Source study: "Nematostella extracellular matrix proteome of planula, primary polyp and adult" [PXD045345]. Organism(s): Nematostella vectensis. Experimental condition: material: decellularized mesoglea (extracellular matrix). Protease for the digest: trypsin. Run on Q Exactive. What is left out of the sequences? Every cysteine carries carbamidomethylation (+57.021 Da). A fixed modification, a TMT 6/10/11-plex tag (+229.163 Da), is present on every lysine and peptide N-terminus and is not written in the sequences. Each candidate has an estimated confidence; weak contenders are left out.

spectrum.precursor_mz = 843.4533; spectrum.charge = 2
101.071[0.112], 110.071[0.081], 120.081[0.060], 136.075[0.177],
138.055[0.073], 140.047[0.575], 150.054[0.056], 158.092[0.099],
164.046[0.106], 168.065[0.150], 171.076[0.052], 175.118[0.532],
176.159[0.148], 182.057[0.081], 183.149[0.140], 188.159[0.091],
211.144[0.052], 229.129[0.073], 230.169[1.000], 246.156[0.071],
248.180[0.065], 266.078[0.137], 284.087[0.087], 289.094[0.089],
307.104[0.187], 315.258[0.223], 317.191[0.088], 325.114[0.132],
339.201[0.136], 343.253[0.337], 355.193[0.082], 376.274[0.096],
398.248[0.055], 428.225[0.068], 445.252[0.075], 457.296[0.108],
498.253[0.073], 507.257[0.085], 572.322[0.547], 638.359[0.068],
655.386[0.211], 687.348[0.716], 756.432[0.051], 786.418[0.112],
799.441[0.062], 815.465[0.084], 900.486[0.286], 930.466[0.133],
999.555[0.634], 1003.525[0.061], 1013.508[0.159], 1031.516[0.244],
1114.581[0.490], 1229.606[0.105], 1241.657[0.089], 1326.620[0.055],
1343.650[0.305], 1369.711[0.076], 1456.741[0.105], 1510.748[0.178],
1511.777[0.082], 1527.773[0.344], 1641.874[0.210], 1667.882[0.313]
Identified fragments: 230.169 whole tag, 687.348 b_4, 999.555 y_10, 572.322 b_3, 175.118 y_1, 1114.581 y_11, 343.253 b_1, 1343.650 y_13, 900.486 y_9, 1031.516 b_8, 315.258 a_1, 655.386 y_6, 1013.508 b_8-H2O, 183.149 internal-PI-CO, 339.201 internal-PIQ, 930.466 b_7, 786.418 b_5, 101.071 imm Q, 457.296 b_2, 1229.606 y_12, 158.092 y_1-NH3, 1241.657 b_10, 317.191 y_3, 1511.777 b_13, 1369.711 b_11, 445.252 y_4, 229.129 y_2-NH3, 246.156 y_2, 428.225 y_4-NH3, 638.359 y_6-NH3, 1003.525 a_8, 1326.620 y_13-NH3, 211.144 internal-PI, 756.432 y_7
Candidates, best first:
- LNN(deam)DVGSTPIQAAR: confident
Mods: deamidation on N3
Molecular formula: C68[13C]4H121N20[15N]O25
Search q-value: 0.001
Source protein: Phosphate carrier protein, mitochondrial (NEMVEDRAFT_v1g194342, A7SWV8)
Location: 281-294
Neutral mass: 1684.892 Da